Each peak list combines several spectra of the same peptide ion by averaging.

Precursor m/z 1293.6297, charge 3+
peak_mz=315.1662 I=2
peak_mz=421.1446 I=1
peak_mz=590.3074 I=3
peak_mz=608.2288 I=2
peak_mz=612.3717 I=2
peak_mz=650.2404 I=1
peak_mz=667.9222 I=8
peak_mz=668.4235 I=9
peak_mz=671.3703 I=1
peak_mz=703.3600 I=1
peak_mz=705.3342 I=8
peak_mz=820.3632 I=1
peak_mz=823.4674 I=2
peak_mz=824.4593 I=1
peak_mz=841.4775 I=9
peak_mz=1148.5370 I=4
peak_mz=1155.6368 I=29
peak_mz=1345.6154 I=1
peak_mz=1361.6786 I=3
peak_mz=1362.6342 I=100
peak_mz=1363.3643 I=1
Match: LLAGC[+57.0215]SSN[+0.9840]AKIDQLSSDVQTLN[+0.9840]AKVDQLSN[+0.9840]DVNAMR
Confidence: uncertain
Labelled peaks: 1362.6342 y12, 705.3342 y6, 1148.5370 y10, 590.3074 y5, 315.1662 internal-N[+0.9840]AK, 1345.6154 y12-17, 820.3632 y7

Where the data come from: The sample analysed here came from Escherichia coli. Fragmentation type: HCD.